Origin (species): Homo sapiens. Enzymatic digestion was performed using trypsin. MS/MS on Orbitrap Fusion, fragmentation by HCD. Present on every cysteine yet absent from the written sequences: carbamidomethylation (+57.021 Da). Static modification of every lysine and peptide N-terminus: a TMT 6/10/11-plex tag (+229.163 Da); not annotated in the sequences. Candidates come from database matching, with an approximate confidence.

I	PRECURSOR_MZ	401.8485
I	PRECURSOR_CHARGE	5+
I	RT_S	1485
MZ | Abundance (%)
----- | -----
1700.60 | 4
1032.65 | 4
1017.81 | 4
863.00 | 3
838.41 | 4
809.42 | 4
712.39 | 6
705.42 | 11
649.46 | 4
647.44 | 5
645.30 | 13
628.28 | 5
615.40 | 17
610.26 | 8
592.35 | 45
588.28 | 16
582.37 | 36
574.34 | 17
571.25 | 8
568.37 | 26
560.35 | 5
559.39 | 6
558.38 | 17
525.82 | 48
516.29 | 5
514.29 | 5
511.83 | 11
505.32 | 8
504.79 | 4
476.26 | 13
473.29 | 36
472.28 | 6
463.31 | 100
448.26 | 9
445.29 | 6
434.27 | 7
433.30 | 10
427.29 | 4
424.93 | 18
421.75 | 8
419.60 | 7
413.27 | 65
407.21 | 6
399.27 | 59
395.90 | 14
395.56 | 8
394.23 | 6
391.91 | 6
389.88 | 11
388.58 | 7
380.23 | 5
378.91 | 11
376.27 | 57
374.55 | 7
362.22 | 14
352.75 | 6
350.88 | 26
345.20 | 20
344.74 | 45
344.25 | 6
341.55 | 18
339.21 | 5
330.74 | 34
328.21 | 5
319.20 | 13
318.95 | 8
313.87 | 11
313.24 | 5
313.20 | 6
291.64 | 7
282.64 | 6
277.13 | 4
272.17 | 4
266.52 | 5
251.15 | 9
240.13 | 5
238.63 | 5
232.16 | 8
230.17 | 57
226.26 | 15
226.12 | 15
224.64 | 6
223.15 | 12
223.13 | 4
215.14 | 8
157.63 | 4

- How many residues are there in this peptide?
  Residue count: 11.

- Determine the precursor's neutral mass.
  The m/z less the proton mass (1.00728), all multiplied by 5, is 2004.206 Da.

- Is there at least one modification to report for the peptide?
  No, nothing to report.

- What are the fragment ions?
  y1 +K at 376.27 | y2 +S at 463.31 | y2++ at 232.16 | y3 +E at 592.35 | y4 +I at 705.42 | y5++ +H at 421.75 | y8+++ +PQL at 394.23 | b2++ +TK at 344.74 | b3++ +H at 413.27 | b5++ +PQ at 525.82 | b5+++ at 350.88 | b6++ +L at 582.37 | b6+++ at 388.58 | b7+++ +H at 434.27 | y2-H2O at 445.29 | y2-H2O++ at 223.15 | y3-H2O at 574.34 | internal PQ at 226.12 | internal LH at 251.15 | internal HPQL at 476.26 | intact tag at 230.17

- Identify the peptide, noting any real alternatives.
  TKHPQLHIESK
P(correct): 99%
Competing matches: none